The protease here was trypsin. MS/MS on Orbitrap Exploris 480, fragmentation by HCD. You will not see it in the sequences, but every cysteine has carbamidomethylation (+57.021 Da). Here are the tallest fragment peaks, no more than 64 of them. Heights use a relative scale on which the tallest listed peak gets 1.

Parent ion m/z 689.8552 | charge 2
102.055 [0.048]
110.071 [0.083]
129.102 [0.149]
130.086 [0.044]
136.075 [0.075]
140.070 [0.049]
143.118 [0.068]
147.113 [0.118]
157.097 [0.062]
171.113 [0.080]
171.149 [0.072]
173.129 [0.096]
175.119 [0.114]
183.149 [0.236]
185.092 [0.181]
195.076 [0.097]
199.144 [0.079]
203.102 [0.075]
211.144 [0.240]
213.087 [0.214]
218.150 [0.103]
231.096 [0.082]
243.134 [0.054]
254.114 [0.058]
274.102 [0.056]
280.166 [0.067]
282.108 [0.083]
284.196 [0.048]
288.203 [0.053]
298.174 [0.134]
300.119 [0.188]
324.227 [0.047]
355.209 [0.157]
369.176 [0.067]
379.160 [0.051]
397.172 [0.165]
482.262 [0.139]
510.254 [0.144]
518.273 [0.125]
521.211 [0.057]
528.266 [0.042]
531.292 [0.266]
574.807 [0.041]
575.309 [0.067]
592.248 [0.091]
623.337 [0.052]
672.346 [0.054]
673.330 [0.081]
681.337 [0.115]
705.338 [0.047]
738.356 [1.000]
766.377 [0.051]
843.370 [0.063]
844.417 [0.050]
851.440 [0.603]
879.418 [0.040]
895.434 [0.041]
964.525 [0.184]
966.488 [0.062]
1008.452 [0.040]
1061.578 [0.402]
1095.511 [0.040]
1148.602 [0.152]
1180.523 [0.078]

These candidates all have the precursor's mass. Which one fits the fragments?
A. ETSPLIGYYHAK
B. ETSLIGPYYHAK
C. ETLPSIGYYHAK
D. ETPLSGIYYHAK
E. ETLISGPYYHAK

ETSPLIGYYHAK (A).

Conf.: 0.99
Interpreted peaks: 738.356 is y6, 851.440 is y7, 1061.578 is y9, 531.292 is y9²⁺, 211.144 is PL internal, 183.149 is PL-CO internal, 213.087 is b2-H2O, 300.119 is b3-H2O, 964.525 is y8, 185.092 is SP internal, 397.172 is b4-H2O, 355.209 is y3, 1148.602 is y10, 129.102 is y1-H2O, 510.254 is b5-H2O, 298.174 is SPL internal, 518.273 is y4, 147.113 is y1, 681.337 is y5, 218.150 is y2, 110.071 is immonium H, 231.096 is b2, 171.113 is IG internal, 203.102 is a2, 136.075 is immonium Y, 143.118 is IG-CO internal, 280.166 is SPL-H2O internal, 157.097 is SP-CO internal, 521.211 is GYYH internal, 623.337 is b6-H2O, 102.055 is a1, 284.196 is LIG internal, 324.227 is PLI internal, 130.086 is y1-NH3, 528.266 is b5, 574.807 is y10²⁺